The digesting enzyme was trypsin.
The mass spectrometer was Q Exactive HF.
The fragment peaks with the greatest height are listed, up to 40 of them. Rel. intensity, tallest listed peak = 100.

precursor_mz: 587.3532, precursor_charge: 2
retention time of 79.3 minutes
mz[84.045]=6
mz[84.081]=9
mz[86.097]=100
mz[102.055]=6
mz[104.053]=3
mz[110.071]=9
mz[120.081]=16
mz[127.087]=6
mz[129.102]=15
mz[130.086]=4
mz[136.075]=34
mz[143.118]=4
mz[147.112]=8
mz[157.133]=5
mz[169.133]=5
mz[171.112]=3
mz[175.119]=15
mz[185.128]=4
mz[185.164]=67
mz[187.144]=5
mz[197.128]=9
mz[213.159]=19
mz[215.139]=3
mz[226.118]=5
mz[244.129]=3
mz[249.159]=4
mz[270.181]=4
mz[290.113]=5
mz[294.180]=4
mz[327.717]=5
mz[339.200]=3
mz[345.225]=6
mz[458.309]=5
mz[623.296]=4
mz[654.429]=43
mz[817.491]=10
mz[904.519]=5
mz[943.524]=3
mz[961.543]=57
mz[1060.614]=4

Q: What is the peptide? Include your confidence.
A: LVGSYPVIGIR, 99%

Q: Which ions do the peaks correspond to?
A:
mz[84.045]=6 ?
mz[84.081]=9 ?
mz[86.097]=100 immonium L/I
mz[102.055]=6 ?
mz[104.053]=3 ?
mz[110.071]=9 ?
mz[120.081]=16 ?
mz[127.087]=6 ?
mz[129.102]=15 ?
mz[130.086]=4 ?
mz[136.075]=34 immonium Y
mz[143.118]=4 internal IG-CO
mz[147.112]=8 ?
mz[157.133]=5 ?
mz[169.133]=5 internal PV-CO
mz[171.112]=3 internal IG
mz[175.119]=15 y1
mz[185.128]=4 ?
mz[185.164]=67 a2
mz[187.144]=5 ?
mz[197.128]=9 internal PV
mz[213.159]=19 b2
mz[215.139]=3 ?
mz[226.118]=5 internal VGS-H2O
mz[244.129]=3 internal VGS
mz[249.159]=4 ?
mz[270.181]=4 b3
mz[290.113]=5 ?
mz[294.180]=4 ?
mz[327.717]=5 y6 2+
mz[339.200]=3 b4-H2O
mz[345.225]=6 y3
mz[458.309]=5 y4
mz[623.296]=4 ?
mz[654.429]=43 y6
mz[817.491]=10 y7
mz[904.519]=5 y8
mz[943.524]=3 ?
mz[961.543]=57 y9
mz[1060.614]=4 y10

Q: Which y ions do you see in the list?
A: y1, y3, y4, y6, y7, y8, y9 and y10.

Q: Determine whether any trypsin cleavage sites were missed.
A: There are none.

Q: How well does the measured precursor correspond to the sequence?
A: Expected m/z 587.3531; deviation +0.1 ppm.

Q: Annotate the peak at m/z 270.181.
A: The ion b3 accounts for m/z 270.181: the first 3 residues (LVG), charge 1+.